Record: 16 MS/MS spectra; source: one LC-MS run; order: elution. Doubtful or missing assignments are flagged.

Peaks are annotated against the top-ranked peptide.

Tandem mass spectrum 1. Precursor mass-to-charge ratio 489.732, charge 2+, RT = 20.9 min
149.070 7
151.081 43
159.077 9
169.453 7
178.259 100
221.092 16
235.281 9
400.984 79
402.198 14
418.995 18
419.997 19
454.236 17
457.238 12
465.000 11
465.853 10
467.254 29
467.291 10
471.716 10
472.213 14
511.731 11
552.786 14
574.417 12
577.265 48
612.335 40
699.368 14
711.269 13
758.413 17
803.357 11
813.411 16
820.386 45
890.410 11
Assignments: y_5 at 577.27, y_7 at 820.39, b_2 at 159.08, b_4 at 402.20, b_6 at 612.34, b_7 at 699.37, b_8 at 813.41, y_7-NH3 at 803.36
Likeliest peptide: SADKPLSNM[Oxidation], confident
Protein: Poly [ADP-ribose] polymerase 1 (PARP1, P09874); Measured neutral mass: 977.449 Da; Stretches of unproven order: S1-A2, D3-K4, P5-L6

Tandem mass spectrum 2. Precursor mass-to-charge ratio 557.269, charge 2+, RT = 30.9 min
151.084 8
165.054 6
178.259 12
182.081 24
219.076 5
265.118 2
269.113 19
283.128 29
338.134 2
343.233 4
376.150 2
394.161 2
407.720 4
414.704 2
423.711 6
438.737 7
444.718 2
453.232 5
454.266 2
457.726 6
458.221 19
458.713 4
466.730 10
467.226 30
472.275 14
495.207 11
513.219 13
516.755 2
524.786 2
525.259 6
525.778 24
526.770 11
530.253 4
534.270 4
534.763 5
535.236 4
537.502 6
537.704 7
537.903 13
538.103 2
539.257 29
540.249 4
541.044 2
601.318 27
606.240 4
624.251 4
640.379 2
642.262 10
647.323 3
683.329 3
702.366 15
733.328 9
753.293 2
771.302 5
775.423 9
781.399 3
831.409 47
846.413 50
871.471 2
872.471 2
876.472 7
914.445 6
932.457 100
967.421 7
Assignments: y_1 at 182.08, y_2 at 283.13, y_4 at 513.22, y_5 at 642.26, y_6 at 771.30, b_3 at 343.23, b_4 at 472.28, b_5 at 601.32, b_6 at 702.37, b_7 at 831.41, b_8 at 932.46, b_8^2 at 466.73, y_2-H2O at 265.12, y_3-H2O at 394.16, y_4-H2O at 495.21, y_5-H2O at 624.25, y_6-H2O at 753.29, y_8-H2O at 967.42, b_4-H2O at 454.27, b_8-H2O at 914.45, b_8-H2O^2 at 457.73, b_8-NH3^2 at 458.22
Likeliest peptide: KTLEETETY, confident
Protein: Myomesin-1 (MYOM1, P52179); Measured neutral mass: 1112.523 Da; Stretches of unproven order: K1-L3

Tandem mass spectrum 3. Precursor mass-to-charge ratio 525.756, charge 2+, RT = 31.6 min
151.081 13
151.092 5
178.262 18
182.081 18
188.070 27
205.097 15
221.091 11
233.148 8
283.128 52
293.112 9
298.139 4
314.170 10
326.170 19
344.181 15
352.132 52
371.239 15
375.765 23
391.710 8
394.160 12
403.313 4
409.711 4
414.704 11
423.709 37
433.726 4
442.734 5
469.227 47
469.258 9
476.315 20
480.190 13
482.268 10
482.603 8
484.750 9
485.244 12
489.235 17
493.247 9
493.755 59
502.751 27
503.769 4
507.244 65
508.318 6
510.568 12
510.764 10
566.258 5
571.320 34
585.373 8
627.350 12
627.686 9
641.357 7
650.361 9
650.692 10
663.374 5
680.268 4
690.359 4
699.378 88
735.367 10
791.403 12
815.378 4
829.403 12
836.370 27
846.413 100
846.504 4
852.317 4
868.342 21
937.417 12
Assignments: y_1 at 205.10, y_2 at 352.13, y_3 at 480.19, y_5 at 680.27, y_6 at 836.37, y_7 at 937.42, b_3 at 371.24, b_5 at 571.32, b_6 at 699.38, b_7 at 846.41, b_7^2 at 423.71, b_4-H2O at 482.27, b_7-H2O^2 at 414.70, precursor-CH4SO^2 at 493.76, internal REAQ at 485.24
Likeliest peptide: ITREAQM[Oxidation]W, confident
Protein: Cyclin-I (CCNI, Q14094); Measured neutral mass: 1049.497 Da; Stretches of unproven order: E4-A5

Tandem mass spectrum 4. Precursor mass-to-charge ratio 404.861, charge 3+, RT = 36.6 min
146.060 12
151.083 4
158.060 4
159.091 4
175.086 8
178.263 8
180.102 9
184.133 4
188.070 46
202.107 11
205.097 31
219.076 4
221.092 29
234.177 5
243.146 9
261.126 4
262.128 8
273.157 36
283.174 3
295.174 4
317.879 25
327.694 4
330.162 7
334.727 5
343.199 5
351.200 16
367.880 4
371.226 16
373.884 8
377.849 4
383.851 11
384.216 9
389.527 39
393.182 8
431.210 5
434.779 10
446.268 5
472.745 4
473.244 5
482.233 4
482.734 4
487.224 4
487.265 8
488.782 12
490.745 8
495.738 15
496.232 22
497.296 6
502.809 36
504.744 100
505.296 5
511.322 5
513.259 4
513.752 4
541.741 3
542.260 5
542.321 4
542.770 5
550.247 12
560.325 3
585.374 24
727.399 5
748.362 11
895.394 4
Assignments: y_1 at 205.10, y_8^2 at 550.25, b_2 at 261.13, b_7^2 at 431.21, b_8^2 at 504.74, b_4-NH3 at 487.22, b_8-H2O^2 at 495.74, b_8-NH3^2 at 496.23, Imm-W at 159.09
Likeliest peptide: IM[Oxidation]KDKDNFW, likely
Measured neutral mass: 1211.561 Da

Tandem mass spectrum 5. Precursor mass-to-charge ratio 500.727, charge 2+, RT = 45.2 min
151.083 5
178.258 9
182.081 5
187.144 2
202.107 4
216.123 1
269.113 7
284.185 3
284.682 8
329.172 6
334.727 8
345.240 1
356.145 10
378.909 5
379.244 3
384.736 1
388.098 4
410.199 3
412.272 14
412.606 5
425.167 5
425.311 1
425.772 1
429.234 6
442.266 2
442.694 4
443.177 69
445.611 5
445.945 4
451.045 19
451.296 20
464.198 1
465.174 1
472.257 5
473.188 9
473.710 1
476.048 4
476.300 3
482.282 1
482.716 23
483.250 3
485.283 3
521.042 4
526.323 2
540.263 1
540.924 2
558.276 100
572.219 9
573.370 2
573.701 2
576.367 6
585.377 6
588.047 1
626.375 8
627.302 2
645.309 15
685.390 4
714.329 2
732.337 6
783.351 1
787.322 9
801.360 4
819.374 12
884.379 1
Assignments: y_1 at 182.08, y_2 at 269.11, y_3 at 356.15, y_4 at 443.18, y_5 at 572.22, b_4 at 429.23, b_5 at 558.28, b_6 at 645.31, b_7 at 732.34, b_8 at 819.37, y_4-H2O at 425.17, b_5-H2O at 540.26, b_6-H2O at 627.30, b_7-H2O at 714.33, b_8-H2O at 801.36
Likeliest peptide: LSDLESSSY, confident
Protein: Nuclear factor 1 A-type (NFIA, Q12857); Measured neutral mass: 999.439 Da; Stretches of unproven order: L1-L4

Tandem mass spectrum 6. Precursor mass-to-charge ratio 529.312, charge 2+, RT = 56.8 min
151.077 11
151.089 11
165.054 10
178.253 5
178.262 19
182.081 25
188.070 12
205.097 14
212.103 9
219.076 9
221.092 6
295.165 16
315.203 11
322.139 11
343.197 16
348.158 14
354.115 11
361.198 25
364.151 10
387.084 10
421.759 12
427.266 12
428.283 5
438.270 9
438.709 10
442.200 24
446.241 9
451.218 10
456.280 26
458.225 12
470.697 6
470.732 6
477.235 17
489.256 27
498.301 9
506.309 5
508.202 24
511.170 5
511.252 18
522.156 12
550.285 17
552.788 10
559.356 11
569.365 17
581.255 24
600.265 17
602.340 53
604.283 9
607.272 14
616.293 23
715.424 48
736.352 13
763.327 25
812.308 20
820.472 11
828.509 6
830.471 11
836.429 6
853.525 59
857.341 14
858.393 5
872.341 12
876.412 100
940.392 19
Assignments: y_1 at 205.10, y_2 at 361.20, y_3 at 489.26, y_4 at 602.34, y_5 at 715.42, y_6 at 828.51, b_4 at 343.20, b_5 at 456.28, b_6 at 569.37, b_8 at 853.53, b_8^2 at 427.27, b_3-H2O at 212.10, b_5-H2O at 438.27, a_4 at 315.20, a_5 at 428.28
Likeliest peptide: ASAIIIQRW, confident
Protein: Abnormal spindle-like microcephaly-associated protein (ASPM, Q8IZT6); Measured neutral mass: 1056.609 Da; Stretches of unproven order: A1-A3
Further peaks fit a co-eluting peptide: FTDIDGQVY (2+, m/z 529.25): y_1 at 182.08, b_3 at 364.15, b_4 at 477.24, y_5 at 581.26, b_8 at 876.41

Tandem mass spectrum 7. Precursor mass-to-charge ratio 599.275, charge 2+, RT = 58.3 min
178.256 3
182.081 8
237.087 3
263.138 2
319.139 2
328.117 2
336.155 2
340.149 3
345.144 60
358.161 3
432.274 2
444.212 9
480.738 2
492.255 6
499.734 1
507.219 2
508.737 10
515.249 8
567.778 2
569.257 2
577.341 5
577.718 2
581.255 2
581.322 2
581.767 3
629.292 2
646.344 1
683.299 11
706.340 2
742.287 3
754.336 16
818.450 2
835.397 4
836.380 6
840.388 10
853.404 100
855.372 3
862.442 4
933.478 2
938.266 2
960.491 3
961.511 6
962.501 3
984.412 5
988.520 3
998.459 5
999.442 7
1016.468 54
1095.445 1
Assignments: y_1 at 182.08, y_2 at 345.14, y_3 at 444.21, y_4 at 515.25, y_5 at 629.29, y_7 at 840.39, b_3 at 358.16, b_5 at 569.26, b_6 at 683.30, b_7 at 754.34, b_8 at 853.40, b_9 at 1016.47, b_3-H2O at 340.15, b_8-H2O at 835.40, b_8-NH3 at 836.38, b_9-H2O at 998.46, b_9-NH3 at 999.44, internal VY at 263.14
Likeliest peptide: ELDPNNAVYY, confident
Protein: Small glutamine-rich tetratricopeptide repeat-containing protein beta (SGTB, Q96EQ0); Measured neutral mass: 1196.535 Da; Stretches of unproven order: E1-D3, P4-N5

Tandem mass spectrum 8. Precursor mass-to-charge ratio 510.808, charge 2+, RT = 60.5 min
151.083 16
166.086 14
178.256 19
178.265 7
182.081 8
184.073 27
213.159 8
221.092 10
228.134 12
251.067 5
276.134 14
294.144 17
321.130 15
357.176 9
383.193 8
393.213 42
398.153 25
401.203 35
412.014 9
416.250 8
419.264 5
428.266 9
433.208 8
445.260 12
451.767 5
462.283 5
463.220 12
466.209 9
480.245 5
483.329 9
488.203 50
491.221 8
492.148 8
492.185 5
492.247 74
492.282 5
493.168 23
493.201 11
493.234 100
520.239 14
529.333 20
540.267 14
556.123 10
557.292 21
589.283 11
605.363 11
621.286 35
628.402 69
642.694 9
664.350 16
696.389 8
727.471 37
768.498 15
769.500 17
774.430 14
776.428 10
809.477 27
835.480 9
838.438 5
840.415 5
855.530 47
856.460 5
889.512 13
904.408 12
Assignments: y_1 at 166.09, y_2 at 294.14, y_3 at 393.21, y_4 at 492.28, y_5 at 605.36, b_4 at 416.25, b_5 at 529.33, b_6 at 628.40, b_7 at 727.47, b_8 at 855.53, b_8^2 at 428.27, y_2-H2O at 276.13, b_8-H2O^2 at 419.26
Likeliest peptide: KTSVLVVQF, confident
Protein: Two pore channel protein 1 (TPCN1, Q9ULQ1); Measured neutral mass: 1019.601 Da; Stretches of unproven order: K1-V4

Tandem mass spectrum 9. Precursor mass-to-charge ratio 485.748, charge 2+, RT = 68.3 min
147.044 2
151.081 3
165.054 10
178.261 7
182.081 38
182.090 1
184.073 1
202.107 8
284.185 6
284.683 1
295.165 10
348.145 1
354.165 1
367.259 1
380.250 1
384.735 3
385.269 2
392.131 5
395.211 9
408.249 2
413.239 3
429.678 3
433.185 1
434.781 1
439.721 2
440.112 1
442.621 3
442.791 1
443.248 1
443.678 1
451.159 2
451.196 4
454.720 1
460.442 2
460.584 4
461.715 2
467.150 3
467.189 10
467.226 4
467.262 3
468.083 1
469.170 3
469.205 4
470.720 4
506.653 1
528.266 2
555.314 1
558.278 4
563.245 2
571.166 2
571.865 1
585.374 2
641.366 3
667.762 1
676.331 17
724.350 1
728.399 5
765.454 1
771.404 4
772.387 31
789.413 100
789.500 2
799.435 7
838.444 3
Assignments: y_1 at 182.08, y_2 at 295.17, y_3 at 408.25, y_6 at 724.35, b_5 at 563.25, b_6 at 676.33, b_7 at 789.41, b_7-H2O at 771.40, b_7-NH3 at 772.39
Likeliest peptide: FVDSNLLY, probable
Protein: DEP domain-containing mTOR-interacting protein (DEPTOR, Q8TB45); Measured neutral mass: 969.481 Da; Stretches of unproven order: F1-V2, D3-N5
Further peaks fit a co-eluting peptide: GLASFKSFL (2+, m/z 485.27): y_5 at 641.37, y_6 at 728.40, y_7 at 799.44, b_8 at 838.44

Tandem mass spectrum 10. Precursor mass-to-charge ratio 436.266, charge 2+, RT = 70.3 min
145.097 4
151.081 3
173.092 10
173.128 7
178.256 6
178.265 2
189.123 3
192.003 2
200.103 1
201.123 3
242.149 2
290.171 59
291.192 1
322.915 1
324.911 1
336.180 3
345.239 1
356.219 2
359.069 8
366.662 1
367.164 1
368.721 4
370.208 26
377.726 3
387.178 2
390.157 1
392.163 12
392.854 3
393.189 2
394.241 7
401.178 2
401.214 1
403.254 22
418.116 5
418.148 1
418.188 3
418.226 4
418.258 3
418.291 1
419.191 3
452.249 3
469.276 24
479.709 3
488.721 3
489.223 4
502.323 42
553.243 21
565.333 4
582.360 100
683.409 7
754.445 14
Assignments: y_2 at 189.12, y_3 at 290.17, y_4 at 403.25, y_5 at 502.32, b_3 at 242.15, b_4 at 370.21, b_5 at 469.28, b_6 at 582.36, b_7 at 683.41, b_8 at 754.45, b_5-NH3 at 452.25, b_6-NH3 at 565.33, internal TA-CO at 145.10, internal TA at 173.09, internal AQ at 200.10
Likeliest peptide: GLAQVITAV, probable
Protein: Zinc fingers and homeoboxes protein 1 (ZHX1, Q9UKY1); Measured neutral mass: 870.517 Da; Stretches of unproven order: G1-A3

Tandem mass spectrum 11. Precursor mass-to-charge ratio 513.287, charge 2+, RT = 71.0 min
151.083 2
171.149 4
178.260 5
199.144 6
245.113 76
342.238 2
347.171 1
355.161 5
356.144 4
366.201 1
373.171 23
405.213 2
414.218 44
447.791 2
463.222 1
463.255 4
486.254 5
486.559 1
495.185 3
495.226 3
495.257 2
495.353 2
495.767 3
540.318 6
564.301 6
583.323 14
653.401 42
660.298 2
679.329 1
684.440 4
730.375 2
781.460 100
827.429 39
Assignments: y_2 at 245.11, y_3 at 373.17, y_4 at 486.25, y_6 at 730.38, y_7 at 827.43, b_2 at 199.14, b_5 at 540.32, b_6 at 653.40, b_7 at 781.46, y_3-H2O at 355.16, y_3-NH3 at 356.14, a_2 at 171.15, internal PPFLQ at 583.32
Likeliest peptide: VVPPFLQPE, confident
Protein: Beta-casein (CSN2, P02666); Measured neutral mass: 1024.559 Da; Stretches of unproven order: P4-F5, P8-E9

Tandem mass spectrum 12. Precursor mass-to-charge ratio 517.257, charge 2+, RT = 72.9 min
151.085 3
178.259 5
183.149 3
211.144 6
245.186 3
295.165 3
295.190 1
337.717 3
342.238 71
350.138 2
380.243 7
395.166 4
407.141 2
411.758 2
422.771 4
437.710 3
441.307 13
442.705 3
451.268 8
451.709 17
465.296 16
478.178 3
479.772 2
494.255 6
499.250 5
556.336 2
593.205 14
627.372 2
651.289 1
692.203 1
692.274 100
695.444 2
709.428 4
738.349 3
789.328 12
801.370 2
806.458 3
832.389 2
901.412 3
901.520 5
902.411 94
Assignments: y_2 at 245.19, y_3 at 342.24, y_4 at 441.31, b_6 at 593.21, b_7 at 692.27, b_8 at 789.33, b_9 at 902.41, internal PL-CO at 183.15, internal PL at 211.14
Likeliest peptide: SSMCSPVPLL, probable
Protein: Putative tumor antigen NA88-A (VENTXP1, P0C5K6); Measured neutral mass: 1032.499 Da; Stretches of unproven order: S1-P6

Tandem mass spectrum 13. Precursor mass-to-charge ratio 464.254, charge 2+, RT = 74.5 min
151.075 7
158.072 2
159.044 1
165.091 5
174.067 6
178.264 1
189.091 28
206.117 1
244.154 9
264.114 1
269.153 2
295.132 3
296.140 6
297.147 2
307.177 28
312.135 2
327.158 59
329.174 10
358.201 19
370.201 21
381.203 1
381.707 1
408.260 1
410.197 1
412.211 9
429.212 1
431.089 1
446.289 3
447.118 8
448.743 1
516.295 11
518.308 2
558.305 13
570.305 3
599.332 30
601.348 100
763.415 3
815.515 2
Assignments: b_6 at 599.33
Likeliest peptide: GSALRNPVN, possible
Measured neutral mass: 926.493 Da

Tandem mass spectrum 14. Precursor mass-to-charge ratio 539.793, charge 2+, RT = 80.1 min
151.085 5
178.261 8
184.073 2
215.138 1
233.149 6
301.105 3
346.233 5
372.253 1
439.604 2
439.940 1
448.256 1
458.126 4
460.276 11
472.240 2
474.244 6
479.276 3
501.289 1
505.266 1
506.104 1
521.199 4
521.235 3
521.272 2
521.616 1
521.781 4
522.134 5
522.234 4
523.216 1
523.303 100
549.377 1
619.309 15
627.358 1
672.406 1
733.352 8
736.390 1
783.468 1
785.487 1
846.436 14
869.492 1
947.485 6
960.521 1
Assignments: y_2 at 233.15, y_3 at 346.23, y_4 at 460.28, y_6 at 736.39, b_2 at 215.14, b_4 at 472.24, b_5 at 619.31, b_6 at 733.35, b_7 at 846.44, b_8 at 947.49
Likeliest peptide: TLQEFNITL, confident
Protein: DENN domain-containing protein 5A (DENND5A, Q6IQ26); Measured neutral mass: 1077.571 Da; Stretches of unproven order: T1-L2

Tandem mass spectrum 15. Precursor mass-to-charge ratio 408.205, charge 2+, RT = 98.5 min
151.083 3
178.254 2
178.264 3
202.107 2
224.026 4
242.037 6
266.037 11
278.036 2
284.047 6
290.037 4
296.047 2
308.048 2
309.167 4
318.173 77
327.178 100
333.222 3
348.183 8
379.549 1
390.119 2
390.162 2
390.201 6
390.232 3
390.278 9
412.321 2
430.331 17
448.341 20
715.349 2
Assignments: -
Likeliest peptide: unidentified
Measured neutral mass: 814.395 Da

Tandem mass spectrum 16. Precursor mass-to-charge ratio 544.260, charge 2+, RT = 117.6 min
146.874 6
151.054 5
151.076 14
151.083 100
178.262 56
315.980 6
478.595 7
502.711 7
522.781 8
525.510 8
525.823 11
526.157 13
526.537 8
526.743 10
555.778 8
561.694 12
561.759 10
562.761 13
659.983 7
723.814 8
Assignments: -
Likeliest peptide: no peptide assigned
Measured neutral mass: 1086.505 Da

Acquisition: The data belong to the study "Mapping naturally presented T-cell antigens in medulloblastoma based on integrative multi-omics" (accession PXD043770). The biological source of the sample is Homo sapiens. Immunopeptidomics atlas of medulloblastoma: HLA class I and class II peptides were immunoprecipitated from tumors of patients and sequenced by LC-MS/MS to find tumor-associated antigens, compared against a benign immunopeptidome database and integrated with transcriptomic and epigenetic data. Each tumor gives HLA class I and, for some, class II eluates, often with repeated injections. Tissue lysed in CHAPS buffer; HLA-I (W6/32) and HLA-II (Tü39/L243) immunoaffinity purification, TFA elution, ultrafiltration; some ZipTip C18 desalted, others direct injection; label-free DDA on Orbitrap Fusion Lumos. The sample: material: brain tumor tissue; clinical group: medulloblastoma; extract: HLA class I immunoprecipitation (W6/32). Prep note: protease digestion skipped. Instrument and fragmentation method: Orbitrap Fusion Lumos, CID.